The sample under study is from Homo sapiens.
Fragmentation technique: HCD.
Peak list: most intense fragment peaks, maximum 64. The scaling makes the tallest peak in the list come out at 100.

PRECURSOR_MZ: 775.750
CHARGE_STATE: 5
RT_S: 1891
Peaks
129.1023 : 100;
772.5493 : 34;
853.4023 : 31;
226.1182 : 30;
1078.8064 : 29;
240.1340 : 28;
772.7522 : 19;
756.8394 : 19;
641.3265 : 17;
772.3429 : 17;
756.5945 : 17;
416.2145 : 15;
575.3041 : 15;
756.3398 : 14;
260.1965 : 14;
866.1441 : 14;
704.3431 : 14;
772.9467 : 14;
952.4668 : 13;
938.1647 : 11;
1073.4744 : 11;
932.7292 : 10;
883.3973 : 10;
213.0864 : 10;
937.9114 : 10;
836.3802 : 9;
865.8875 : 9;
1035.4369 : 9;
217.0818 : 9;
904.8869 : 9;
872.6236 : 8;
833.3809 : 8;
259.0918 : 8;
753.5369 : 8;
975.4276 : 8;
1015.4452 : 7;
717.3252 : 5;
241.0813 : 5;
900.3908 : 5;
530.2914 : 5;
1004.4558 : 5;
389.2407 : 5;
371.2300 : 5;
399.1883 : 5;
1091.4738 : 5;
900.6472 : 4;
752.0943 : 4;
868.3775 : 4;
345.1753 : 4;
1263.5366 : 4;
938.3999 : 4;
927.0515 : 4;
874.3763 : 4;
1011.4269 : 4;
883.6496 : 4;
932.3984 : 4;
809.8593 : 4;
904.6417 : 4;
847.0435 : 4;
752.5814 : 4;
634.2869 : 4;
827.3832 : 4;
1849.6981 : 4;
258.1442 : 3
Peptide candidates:
1. KTDAPQPDVKEEEEEKEEEKDKGDEEEEGEEKL 0.90
Elemental formula: C159H252N40O72 | Intensity explained: 45% | Bonds covered: 15 of 32 | Protein match: Calnexin (CANX, P27824) | Location: 516-548 | Protein's organism: Homo sapiens | Order taken from the database: K1-D3, P5-Q6, P7-D8, E17-K22, G23-D24, G29-E30, K32-L33
Marked peaks: y2 at 260.1965; b3 at 345.1753; y3-H2O at 371.2300; y3 at 389.2407; b4-NH3 at 399.1883; b4 at 416.2145; y5 at 575.3041; b6 at 641.3265; y6 at 704.3431; y18(3+) at 717.3252; precursor-NH3(5+) at 772.3429; precursor-NH3(5+) 13C at 772.5493; precursor-NH3(5+) 13C2 at 772.7522; precursor-NH3(5+) 13C3 at 772.9467; y7 at 833.3809; b8-NH3 at 836.3802; b8 at 853.4023; y23(3+) at 932.3984; y23(3+) 13C at 932.7292; y16-H2O(2+) at 937.9114; y16-NH3(2+) at 938.3999; b9 at 952.4668; y17(2+) at 1011.4269; y9-H2O at 1073.4744; y27(3+) at 1078.8064; y9 at 1091.4738; y11 at 1263.5366